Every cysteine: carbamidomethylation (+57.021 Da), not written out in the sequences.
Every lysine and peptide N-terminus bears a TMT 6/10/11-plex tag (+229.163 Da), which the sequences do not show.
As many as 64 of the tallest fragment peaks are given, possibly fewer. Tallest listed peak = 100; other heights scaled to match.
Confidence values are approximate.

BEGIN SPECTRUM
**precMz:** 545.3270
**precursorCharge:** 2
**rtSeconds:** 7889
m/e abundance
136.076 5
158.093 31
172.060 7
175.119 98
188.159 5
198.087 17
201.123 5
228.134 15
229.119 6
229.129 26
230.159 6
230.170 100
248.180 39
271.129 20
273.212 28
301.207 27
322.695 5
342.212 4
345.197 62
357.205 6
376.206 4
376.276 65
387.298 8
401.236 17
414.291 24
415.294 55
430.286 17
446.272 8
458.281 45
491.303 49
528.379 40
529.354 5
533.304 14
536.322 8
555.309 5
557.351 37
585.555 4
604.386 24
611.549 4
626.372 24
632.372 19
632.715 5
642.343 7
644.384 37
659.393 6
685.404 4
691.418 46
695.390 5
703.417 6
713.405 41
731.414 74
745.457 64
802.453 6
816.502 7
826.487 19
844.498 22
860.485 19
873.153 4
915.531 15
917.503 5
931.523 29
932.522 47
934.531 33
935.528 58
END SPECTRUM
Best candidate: DLVSSLAR
Assignment confidence: 99%
Formula: C44[13C]4H85N12[15N]O15 | Theoretical neutral mass: 1088.6393 Da | Intensity explained: 51% | Bonds covered: 7 of 7 | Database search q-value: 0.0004 | Protein's organism: Homo sapiens | Precursor neutral mass: 1088.639 Da
Peak assignments:
230.170,tag ion
175.119,y1
731.414,b5
745.457,y7
345.197,b1
458.281,b2
713.405,b5-H2O
644.384,b4
557.351,b3
158.093,y1-NH3
229.129,y2-NH3
626.372,b4-H2O
844.498,b6
632.372,y6
826.487,b6-H2O
430.286,a2
915.531,b7
533.304,y5
536.322,p-H2O^2+
446.272,y4
816.502,a6
703.417,a5
529.354,a3
201.123,internal SL
342.212,y3-NH3

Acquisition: Species: Homo sapiens. Peptides were generated by digestion with trypsin. Which instrument and fragmentation? Q Exactive and HCD.